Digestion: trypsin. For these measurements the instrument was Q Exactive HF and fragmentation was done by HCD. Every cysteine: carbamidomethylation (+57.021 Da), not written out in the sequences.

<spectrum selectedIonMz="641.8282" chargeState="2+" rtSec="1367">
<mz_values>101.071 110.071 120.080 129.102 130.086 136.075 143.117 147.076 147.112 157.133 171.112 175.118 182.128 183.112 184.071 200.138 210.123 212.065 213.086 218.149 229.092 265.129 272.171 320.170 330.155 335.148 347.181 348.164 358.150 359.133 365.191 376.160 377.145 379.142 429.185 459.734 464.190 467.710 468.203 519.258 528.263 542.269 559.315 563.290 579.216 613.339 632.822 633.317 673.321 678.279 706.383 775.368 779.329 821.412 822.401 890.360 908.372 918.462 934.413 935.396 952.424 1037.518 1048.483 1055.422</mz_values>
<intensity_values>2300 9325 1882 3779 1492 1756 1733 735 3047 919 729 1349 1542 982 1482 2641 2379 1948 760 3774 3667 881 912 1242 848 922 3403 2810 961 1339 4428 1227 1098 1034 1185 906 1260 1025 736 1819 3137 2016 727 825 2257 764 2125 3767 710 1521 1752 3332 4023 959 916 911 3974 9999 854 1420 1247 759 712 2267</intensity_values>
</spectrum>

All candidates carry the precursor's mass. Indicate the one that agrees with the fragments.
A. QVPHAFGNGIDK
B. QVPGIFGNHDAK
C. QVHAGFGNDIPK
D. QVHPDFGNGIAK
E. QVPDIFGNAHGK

QVHPDFGNGIAK, choice D.

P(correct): 99%
Explained peaks:
m/z 147.112: y1
m/z 218.149: y2
m/z 559.315: y6
m/z 706.383: y7
m/z 821.412: y8
m/z 918.462: y9
m/z 459.734: y9++
m/z 528.263: y10++
m/z 365.191: b3
m/z 952.424: b9
m/z 129.102: y1-H2O
m/z 130.086: y1-NH3
m/z 1037.518: y10-H2O
m/z 519.258: y10-H2O++
m/z 210.123: b2-H2O
m/z 347.181: b3-H2O
m/z 348.164: b3-NH3
m/z 934.413: b9-H2O
m/z 935.396: b9-NH3
m/z 467.710: b9-H2O++
m/z 468.203: b9-NH3++
m/z 1048.483: b10-NH3
m/z 101.071: a1
m/z 200.138: a2
m/z 632.822: parent-H2O++
m/z 633.317: parent-NH3++
m/z 143.117: GI-CO internal
m/z 171.112: GI internal
m/z 213.086: PD internal
m/z 229.092: GNG internal
m/z 376.160: FGNG internal
m/z 110.071: imm. H
m/z 120.080: imm. F